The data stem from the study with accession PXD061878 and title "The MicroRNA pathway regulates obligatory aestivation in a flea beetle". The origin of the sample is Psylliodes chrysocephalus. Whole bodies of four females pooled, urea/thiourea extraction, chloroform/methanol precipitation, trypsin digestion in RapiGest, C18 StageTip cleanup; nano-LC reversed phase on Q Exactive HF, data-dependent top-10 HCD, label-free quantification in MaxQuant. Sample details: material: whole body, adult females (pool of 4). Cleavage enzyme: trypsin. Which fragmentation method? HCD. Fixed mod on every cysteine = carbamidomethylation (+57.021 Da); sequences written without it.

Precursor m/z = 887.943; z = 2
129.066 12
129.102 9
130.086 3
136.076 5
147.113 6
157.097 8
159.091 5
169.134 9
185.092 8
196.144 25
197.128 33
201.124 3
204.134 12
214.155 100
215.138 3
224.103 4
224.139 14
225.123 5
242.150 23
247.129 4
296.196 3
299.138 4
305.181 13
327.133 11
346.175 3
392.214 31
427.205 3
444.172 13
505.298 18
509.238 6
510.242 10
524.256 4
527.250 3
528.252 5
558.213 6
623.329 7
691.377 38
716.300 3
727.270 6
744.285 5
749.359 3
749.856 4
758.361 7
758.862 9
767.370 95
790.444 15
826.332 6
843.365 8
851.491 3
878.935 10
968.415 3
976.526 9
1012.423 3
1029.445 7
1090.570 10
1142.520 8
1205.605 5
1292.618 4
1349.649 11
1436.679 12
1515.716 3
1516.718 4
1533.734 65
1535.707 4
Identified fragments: y1-H2O = 129.102, y1-NH3 = 130.086, y1 = 147.113, int. PS-CO = 157.097, Imm-W = 159.091, int. PS = 185.092, int. LS = 201.124, y2 = 204.134, a2 = 214.155, b2-H2O = 224.139, b2-NH3 = 225.123, b2 = 242.150, y3 = 305.181, y4 = 392.214, int. PSGSD = 444.172, y5 = 505.298, int. PSGSDN = 558.213, y6 = 691.377, y14-H2O++ = 758.361, y14-NH3++ = 758.862, y14++ = 767.370, y7 = 790.444, precursor-H2O++ = 878.935, b9-NH3 = 968.415, y8 = 976.526, y9 = 1090.570, y10 = 1205.605, y11 = 1292.618, y12 = 1349.649, y13 = 1436.679, y14-H2O = 1515.716, y14-NH3 = 1516.718, y14 = 1533.734
Proposed peptide: QIPSGSDNWVWLSTGK
ID confidence: 0.99
PTMs: none
Theoretical neutral mass: 1773.8686 Da
Matched intensity: 73%
Cleavages seen: 14 of 15
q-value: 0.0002
Source protein: C-type lectin domain-containing protein (PSYICH_LOCUS8948, A0A9P0CTI3)
Residues: 95-110
Protein's organism: Psylliodes chrysocephalus
Measured neutral mass: 1773.871 Da
Order taken from the database: Q1-I2